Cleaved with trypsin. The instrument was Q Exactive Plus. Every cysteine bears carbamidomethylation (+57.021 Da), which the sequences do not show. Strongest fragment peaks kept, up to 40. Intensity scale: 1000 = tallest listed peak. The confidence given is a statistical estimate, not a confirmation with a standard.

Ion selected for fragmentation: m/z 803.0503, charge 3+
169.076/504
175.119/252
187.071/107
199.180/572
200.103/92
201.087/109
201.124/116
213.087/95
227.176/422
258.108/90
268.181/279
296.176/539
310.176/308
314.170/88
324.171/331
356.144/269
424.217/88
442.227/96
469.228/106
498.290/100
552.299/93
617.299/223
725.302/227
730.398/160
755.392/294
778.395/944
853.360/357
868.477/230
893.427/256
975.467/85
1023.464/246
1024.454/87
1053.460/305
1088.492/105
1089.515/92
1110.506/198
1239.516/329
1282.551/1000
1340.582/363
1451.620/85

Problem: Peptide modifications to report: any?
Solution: No.

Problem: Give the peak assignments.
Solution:
internal GE 187.071
a2 199.180
internal AQ 200.103
internal EA 201.087
internal DP 213.087
b2 227.176
internal EQ 258.108
y2 310.176
internal LEA 314.170
internal PEE 356.144
internal AEQL 442.227
internal PEEI 469.228
b5 498.290
y4 552.299
b7 755.392
y6 778.395
b8 868.477
y7 893.427
y8 1053.460
y10 1239.516
y11 1340.582
y12-NH3 1451.620

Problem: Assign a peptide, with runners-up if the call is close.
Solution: {"LLEAAEQLAQTGECDPEEIYK": "99%"}

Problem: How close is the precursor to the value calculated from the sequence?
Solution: A theoretical m/z of 803.0493 puts the error at +1.2 ppm.

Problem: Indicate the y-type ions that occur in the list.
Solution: y2, y4, y6, y7, y8, y10 and y11.